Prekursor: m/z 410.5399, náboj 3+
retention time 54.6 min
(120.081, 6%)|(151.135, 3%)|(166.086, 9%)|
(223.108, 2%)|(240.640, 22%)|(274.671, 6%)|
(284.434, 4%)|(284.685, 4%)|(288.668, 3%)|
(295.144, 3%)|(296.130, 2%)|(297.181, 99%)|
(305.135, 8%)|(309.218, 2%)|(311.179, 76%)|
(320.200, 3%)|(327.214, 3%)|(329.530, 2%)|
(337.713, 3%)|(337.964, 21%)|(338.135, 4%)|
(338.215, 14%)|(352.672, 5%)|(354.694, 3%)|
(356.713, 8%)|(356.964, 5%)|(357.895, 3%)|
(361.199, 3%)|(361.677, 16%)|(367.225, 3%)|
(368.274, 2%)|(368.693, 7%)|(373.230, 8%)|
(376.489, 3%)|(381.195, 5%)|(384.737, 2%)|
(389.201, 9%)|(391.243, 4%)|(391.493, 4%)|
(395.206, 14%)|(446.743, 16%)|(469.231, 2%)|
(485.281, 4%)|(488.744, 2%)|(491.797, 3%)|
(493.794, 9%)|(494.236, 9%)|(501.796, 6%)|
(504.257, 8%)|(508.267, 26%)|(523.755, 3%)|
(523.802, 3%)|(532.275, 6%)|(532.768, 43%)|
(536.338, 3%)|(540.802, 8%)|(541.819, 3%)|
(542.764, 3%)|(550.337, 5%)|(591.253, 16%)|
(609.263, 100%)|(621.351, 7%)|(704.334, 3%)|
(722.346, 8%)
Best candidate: GRFFLDRDGF, probability 0.75 / GRFFIDRDGF, probability 0.25
Leucine and isoleucine cannot be told apart here.
Measured neutral mass: 1228.598 Da
Interpreted peaks for the first candidate:
ion	m/z
immonium F	120.081
y1	166.086
y2	223.108
int FF	295.144
y5-H2O²⁺	296.130
y5²⁺	305.135
b5²⁺	311.179
y3	338.135
y6-H2O²⁺	352.672
b3	361.199
y6²⁺	361.677
b6²⁺	368.693
b7²⁺	446.743
y4	494.236
b8²⁺	504.257
b4	508.267
b9²⁺	532.768
y5-H2O	591.253
y5	609.263
b5	621.351
y6-H2O	704.334
y6	722.346

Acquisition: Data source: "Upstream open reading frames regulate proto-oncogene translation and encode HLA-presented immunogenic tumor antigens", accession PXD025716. Biological source: Homo sapiens. Recorded for this sample: material: CD34-enriched hematopoietic progenitor cells from mobilized blood; clinical group: benign (no hematological malignancy); extract: HLA class I peptides (W6/32 immunoaffinity); method: nano-LC-MS/MS, Orbitrap Fusion Lumos, CID, positive. The peptides went into the measurement without being digested by a protease. MS2 fragmentation method: CID.